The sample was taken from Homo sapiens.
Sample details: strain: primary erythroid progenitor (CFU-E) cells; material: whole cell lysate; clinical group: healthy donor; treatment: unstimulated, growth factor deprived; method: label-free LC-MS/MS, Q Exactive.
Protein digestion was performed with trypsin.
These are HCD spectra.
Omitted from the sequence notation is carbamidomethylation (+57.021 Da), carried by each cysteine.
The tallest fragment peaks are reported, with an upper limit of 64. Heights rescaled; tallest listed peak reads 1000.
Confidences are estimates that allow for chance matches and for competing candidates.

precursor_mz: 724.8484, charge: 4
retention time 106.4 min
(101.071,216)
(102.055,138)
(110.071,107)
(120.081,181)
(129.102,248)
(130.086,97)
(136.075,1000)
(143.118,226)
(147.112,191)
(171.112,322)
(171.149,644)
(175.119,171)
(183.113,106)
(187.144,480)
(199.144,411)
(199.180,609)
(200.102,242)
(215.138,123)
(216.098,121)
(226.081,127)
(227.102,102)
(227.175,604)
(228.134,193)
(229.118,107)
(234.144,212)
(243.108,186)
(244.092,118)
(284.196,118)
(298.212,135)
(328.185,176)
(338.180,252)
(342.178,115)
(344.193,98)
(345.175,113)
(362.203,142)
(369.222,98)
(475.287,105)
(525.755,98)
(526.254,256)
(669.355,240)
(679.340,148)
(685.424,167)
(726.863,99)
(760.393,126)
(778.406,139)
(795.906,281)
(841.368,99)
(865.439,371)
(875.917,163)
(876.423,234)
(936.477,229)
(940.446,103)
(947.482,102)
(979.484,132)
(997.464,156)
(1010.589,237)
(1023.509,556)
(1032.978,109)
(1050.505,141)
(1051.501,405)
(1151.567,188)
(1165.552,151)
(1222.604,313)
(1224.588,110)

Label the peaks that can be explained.
| m/z | ion |
|---|---|
| 147.112 | y1 +K |
| 234.144 | y2 +S |
| 362.203 | y3 +Q |
| 475.287 | y4 +I |
| 685.424 | y6 +PL |
| 1010.589 | y9 +PDL |
| 760.393 | y13 2+ |
| 795.906 | y14 2+ +A |
| 875.917 | y15 2+ +C |
| 940.446 | y16 2+ +E |
| 997.464 | y17 2+ +N |
| 1032.978 | y18 2+ +A |
| 199.144 | b2 +VV |
| 328.185 | b3 +E |
| 669.355 | b6 +VNQ |
| 129.102 | y1-H2O |
| 130.086 | y1-NH3 |
| 344.193 | y3-H2O |
| 345.175 | y3-NH3 |
| 171.149 | a2 |
| 342.178 | int(VNQ) |
| 101.071 | immonium Q |
| 102.055 | immonium E |
| 110.071 | immonium H |
| 136.075 | immonium Y |
| 876.423 | y15 2+ isotope |

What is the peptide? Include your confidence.
VVEVNQYANECAEENHPDLPLIQSK
Reliability: 99%
Probable second peptide in the scan: ILAQSASVEEVFR/2 at m/z 724.89, with y1 175.119, b2 227.175, b3 298.212, y5 679.340, y6 778.406, y7 865.439, y8 936.477, y9 1023.509, y10 1151.567, y11 1222.604